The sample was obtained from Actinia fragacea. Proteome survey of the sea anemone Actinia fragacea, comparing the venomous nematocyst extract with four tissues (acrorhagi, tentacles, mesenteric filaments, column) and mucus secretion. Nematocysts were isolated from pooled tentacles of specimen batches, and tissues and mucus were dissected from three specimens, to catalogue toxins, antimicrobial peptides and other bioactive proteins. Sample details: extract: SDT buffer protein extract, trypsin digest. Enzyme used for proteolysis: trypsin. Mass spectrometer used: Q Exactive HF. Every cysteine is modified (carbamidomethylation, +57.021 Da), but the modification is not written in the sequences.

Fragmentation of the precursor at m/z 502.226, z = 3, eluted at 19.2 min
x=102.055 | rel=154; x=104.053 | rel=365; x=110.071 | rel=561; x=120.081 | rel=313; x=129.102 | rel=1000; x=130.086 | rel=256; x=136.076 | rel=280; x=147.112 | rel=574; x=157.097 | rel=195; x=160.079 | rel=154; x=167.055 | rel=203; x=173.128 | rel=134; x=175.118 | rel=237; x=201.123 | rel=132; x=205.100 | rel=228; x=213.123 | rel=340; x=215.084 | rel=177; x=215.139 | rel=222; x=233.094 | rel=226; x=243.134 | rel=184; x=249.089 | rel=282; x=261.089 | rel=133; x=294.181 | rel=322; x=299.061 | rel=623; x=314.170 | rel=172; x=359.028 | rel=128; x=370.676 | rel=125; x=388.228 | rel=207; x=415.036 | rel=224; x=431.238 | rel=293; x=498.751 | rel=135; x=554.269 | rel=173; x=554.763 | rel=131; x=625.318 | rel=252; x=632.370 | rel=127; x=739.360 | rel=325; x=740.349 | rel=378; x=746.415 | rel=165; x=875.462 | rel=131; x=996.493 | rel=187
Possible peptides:
1. MTM[+15.9949]EGTVNGHHFK (prob. 0.80)
2. M[+15.9949]TMEGTVNGHHFK (prob. 0.20)
Too few site-determining ions to place the modification firmly.
Neutral mass: 1503.656 Da
Identified fragments (top candidate):
x=102.055 | rel=154 | label=Imm-E; x=104.053 | rel=365 | label=Imm-M; x=110.071 | rel=561 | label=Imm-H; x=120.081 | rel=313 | label=Imm-F; x=129.102 | rel=1000 | label=y1-H2O; x=130.086 | rel=256 | label=y1-NH3; x=136.076 | rel=280 | label=?; x=147.112 | rel=574 | label=y1; x=157.097 | rel=195 | label=?; x=160.079 | rel=154 | label=?; x=167.055 | rel=203 | label=?; x=173.128 | rel=134 | label=TV-CO internal; x=175.118 | rel=237 | label=?; x=201.123 | rel=132 | label=TV internal; x=205.100 | rel=228 | label=a2; x=213.123 | rel=340 | label=?; x=215.084 | rel=177 | label=b2-H2O; x=215.139 | rel=222 | label=?; x=233.094 | rel=226 | label=b2; x=243.134 | rel=184 | label=?; x=249.089 | rel=282 | label=TM[+15.9949] internal; x=261.089 | rel=133 | label=?; x=294.181 | rel=322 | label=y2; x=299.061 | rel=623 | label=?; x=314.170 | rel=172 | label=?; x=359.028 | rel=128 | label=?; x=370.676 | rel=125 | label=?; x=388.228 | rel=207 | label=?; x=415.036 | rel=224 | label=?; x=431.238 | rel=293 | label=y3; x=498.751 | rel=135 | label=y9 2+; x=554.269 | rel=173 | label=y10-H2O 2+; x=554.763 | rel=131 | label=y10-NH3 2+; x=625.318 | rel=252 | label=y5; x=632.370 | rel=127 | label=?; x=739.360 | rel=325 | label=y6; x=740.349 | rel=378 | label=?; x=746.415 | rel=165 | label=?; x=875.462 | rel=131 | label=?; x=996.493 | rel=187 | label=y9